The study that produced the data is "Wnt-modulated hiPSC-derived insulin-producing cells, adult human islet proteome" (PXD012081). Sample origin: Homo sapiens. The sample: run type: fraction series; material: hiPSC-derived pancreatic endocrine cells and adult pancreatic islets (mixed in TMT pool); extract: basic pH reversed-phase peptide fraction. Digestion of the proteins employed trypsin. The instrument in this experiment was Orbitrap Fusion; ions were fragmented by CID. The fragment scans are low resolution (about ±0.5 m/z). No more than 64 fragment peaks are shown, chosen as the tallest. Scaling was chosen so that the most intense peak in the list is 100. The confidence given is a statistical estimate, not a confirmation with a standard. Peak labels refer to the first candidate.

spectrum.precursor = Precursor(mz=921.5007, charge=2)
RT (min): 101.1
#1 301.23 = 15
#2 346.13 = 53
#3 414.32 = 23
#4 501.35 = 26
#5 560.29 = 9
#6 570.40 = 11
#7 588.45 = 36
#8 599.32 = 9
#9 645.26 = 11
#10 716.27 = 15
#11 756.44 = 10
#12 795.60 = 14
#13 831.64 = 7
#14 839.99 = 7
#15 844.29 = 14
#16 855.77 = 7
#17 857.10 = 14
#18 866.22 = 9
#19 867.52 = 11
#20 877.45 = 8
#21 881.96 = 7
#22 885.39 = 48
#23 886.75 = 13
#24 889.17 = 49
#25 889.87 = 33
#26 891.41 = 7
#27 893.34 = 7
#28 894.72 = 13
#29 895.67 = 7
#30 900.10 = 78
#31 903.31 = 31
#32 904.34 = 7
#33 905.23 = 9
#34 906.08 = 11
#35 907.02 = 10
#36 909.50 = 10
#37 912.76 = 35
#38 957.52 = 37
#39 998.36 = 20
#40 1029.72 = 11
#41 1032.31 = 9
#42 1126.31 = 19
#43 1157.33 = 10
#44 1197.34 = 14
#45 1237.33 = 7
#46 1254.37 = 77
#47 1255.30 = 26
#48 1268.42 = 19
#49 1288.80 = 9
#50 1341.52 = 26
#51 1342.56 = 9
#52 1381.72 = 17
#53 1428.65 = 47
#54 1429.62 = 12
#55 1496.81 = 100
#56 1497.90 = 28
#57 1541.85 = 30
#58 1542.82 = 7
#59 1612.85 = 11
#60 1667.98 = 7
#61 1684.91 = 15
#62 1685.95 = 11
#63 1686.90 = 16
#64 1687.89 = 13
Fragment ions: 346.13 (y3+), 645.26 (y6+), 716.27 (y7+), 844.29 (y8+), 957.52 (y9+), 1157.33 (y11+), 1254.37 (y12+), 1341.52 (y13+), 1428.65 (y14+), 1541.85 (y15+), 301.23 (b1+), 414.32 (b2+), 501.35 (b3+), 588.45 (b4+), 756.44 (b6+), 885.39 (b7+), 998.36 (b8+), 1268.42 (b11+), 1381.72 (b12+), 1496.81 (b13+), 1667.98 (b15+), 867.52 (b7-H2O+), 560.29 (a4+), 570.40 (b4-H2O+ or y11-H2O++), 912.76 (precursor-H2O++), 1255.30 (y12+ isotope), 1342.56 (y13+ isotope), 1429.62 (y14+ isotope), 1497.90 (b13+ isotope), 1542.82 (y15+ isotope)
Likeliest peptide: (tmt)-ALSSPAELQAAIDGNR (99%)
Formula: C75[13C]4H133N22[15N]O27 | Calculated monoisotopic mass: 1840.9846 Da | Error: +1.2 ppm | Explained intensity: 61% | From protein: AT-rich interactive domain-containing protein 3B (ARID3B, Q8IVW6) | Taxon: Homo sapiens | Residues the ladder does not order: G14-N15